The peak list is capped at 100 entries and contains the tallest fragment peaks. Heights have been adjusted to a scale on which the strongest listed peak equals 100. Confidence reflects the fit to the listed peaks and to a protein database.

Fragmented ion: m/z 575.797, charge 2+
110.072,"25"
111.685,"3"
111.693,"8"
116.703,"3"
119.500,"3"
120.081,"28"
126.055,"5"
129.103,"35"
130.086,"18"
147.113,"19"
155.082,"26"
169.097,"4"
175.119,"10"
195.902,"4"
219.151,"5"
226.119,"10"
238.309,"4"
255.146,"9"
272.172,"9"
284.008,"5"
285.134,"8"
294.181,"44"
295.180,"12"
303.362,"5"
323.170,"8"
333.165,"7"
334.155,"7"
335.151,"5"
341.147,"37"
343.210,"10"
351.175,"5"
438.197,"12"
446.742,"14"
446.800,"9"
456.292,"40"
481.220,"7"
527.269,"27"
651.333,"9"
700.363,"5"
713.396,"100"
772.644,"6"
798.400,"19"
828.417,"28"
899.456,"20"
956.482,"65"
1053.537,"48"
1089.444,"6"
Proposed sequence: PPGADGAELAPR (prob. 99%)
Elemental formula: C49H79N15O17
Monoisotopic mass: 1149.5778 Da
Bond coverage: 9 of 11
Organism: Homo sapiens
Observed mass: 1149.579 Da
Stretches of unproven order: G6-E8
Annotated peaks: internal PG 155.08 | internal AP 169.10 | y1 175.12 | internal PGA 226.12 | y2-NH3 255.15 | y2 272.17 | b4 323.17 | internal PGAD 341.15 | y3 343.21 | b5 438.20 | y4 456.29 | y11²⁺ 527.27 | y7 713.40 | y8 828.42 | y9 899.46 | y10 956.48 | y11 1053.54

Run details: The sample comes from Homo sapiens. The technique used to fragment the peptides was HCD.